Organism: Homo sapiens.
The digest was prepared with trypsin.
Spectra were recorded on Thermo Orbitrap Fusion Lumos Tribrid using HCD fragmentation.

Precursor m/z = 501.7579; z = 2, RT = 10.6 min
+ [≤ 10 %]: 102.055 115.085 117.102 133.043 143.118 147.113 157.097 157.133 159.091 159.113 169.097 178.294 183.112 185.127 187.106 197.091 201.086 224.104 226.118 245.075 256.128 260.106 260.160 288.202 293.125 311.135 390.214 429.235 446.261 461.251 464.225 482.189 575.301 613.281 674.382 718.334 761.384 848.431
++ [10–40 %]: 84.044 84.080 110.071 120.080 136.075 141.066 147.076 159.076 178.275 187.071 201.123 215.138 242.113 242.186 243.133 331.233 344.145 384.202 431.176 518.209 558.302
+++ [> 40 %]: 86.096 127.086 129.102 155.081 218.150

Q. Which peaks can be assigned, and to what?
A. 218.150 -> y(2)+ | 331.233 -> y(3)+ | 446.261 -> y(4)+ | 575.301 -> y(5)+ | 848.431 -> y(8)+ | 155.081 -> b(2)+ | 242.113 -> b(3)+ | 201.123 -> y(2)-NH3+ | 429.235 -> y(4)-NH3+ | 224.104 -> b(3)-H2O+ | 311.135 -> b(4)-H2O+ | 127.086 -> a(2)+ | 344.145 -> internal VED | 431.176 -> internal SVED | 84.044 -> Imm-E-H2O | 84.080 -> Imm-K-NH3 | 86.096 -> Imm-L/I | 102.055 -> Imm-E

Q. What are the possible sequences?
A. GPSSVEDIKA (near certain)

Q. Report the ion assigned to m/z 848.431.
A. At m/z 848.431 the ion is y(8)+, which denotes the last 8 residues (SSVEDIKA), charge 1+.